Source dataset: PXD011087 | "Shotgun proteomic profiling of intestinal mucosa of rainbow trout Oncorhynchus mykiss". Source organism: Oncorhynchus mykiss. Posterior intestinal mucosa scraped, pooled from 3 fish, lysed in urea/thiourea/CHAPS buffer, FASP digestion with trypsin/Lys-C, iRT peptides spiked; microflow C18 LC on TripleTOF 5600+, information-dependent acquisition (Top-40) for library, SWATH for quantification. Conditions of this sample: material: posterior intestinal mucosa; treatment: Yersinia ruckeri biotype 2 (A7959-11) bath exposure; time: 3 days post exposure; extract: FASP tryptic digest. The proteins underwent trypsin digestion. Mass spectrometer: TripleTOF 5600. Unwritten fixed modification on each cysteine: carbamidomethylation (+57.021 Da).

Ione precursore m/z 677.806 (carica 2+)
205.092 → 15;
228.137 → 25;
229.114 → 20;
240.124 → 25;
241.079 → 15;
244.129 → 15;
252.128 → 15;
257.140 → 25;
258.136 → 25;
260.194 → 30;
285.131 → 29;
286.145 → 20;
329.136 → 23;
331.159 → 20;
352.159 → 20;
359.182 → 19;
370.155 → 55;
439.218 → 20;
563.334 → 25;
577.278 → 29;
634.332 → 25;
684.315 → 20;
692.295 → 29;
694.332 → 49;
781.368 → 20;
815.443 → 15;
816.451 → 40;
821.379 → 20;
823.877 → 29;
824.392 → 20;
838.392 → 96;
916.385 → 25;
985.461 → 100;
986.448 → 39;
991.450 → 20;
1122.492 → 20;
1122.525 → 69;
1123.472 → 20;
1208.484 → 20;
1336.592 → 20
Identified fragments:
439.218  y3 +YEK
694.332  y6 +PSA
781.368  y7 +S
838.392  y8 +G
985.461  y9 +F
1122.525  y10 +H
370.155  b3 +TMH
916.385  b9
1208.484  b11 +YE
821.379  y8-NH3
257.140  internal HF-CO
285.131  internal HF
Proposed sequence: TMHFGSPSAYEK
Estimated confidence: almost certain
PTMs: none
Chemical formula: C60H87N15O19S
Monoisotopic mass: 1353.6023 Da
Explained intensity: 45%
Bonds covered: 7 of 11
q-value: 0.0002
Observed mass: 1353.597 Da